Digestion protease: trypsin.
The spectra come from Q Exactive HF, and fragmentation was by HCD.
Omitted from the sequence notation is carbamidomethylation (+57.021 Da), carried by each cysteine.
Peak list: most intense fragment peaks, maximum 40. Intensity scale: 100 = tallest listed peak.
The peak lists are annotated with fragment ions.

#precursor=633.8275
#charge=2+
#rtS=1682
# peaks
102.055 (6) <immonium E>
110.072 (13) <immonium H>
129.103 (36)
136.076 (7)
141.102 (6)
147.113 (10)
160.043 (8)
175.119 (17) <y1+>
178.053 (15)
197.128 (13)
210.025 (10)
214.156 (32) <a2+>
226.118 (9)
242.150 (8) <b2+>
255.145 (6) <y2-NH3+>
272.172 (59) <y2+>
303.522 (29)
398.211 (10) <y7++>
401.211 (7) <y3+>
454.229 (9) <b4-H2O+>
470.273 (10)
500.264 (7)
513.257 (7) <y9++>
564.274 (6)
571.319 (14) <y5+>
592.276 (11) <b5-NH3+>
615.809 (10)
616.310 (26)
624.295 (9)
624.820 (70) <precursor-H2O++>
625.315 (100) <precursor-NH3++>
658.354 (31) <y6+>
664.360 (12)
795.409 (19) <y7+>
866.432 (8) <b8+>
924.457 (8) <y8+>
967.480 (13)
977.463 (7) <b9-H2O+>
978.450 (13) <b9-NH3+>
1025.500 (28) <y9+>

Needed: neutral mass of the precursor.
1265.640 Da. Working: subtract the proton mass 1.00728 from the m/z, then multiply by 2.

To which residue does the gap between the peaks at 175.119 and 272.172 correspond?
The gap is 97.053, which matches proline (P), residue mass 97.053.

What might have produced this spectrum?
1) QITEHSGIEPR, 99%